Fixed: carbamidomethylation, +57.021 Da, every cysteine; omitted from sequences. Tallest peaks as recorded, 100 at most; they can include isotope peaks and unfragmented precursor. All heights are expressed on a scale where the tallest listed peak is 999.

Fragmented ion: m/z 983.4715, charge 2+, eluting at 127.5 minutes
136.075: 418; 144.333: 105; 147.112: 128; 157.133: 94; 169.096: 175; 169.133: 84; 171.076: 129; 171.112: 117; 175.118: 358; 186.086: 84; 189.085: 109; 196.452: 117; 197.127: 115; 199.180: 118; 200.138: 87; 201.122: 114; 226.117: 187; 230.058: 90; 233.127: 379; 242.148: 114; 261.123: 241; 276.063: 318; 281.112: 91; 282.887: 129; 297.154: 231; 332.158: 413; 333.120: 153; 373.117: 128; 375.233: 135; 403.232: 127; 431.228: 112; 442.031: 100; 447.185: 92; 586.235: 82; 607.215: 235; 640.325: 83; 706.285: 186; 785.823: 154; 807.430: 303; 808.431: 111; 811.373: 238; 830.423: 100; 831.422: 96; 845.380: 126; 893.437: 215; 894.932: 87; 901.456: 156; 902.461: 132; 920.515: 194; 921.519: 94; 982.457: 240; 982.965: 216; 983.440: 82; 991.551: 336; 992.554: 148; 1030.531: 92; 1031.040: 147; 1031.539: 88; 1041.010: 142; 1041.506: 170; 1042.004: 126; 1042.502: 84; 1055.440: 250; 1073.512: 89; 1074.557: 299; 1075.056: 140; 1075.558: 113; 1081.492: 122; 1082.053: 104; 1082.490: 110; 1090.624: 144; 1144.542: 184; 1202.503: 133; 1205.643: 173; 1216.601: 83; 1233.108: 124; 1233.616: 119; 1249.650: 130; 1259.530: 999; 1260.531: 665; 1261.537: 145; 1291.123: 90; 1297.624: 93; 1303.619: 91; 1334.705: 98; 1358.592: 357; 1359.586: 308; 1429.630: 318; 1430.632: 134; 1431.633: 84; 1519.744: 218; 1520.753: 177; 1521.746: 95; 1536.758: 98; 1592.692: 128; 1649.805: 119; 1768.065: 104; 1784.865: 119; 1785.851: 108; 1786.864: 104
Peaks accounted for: 175.118: y1, 375.233: y3, 807.430: y7, 920.515: y8, 991.551: y9, 1090.624: y10, 1205.643: y11, 1649.805: y15, 808.431: y7 M+1, 921.519: y8 M+1, 992.554: y9 M+1
Best match: VGCNSNEDVAIFAVDSLR
How sure: fairly high
Molecular formula: C82H132N24O30S; Precursor error: +1.1 ppm; Bonds covered: 8 of 17; From protein: ARF guanine nucleotide exchange factor 1 (ARFGEF1, A0A671YJR3); Protein positions: 1158-1175; Species: Sparus aurata; Stretches of unproven order: V1-C3, N4-E7, F12-D15, S16-L17
Probably mixed in: CDPYAVGFEDCESFLR, charge 2, m/z 982.91; its peaks: 276.063: b2, 373.117: b3, 607.215: b5, 706.285: b6, 811.373: y6, 1055.440: y8, 1202.503: y9, 1259.530: y10, 1358.592: y11, 1429.630: y12, 1592.692: y13

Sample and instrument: Species sampled: Sparus aurata. Sample conditions: material: skin mucus; treatment: repeated net-handling. Protease used: trypsin. Which instrument? Q Exactive.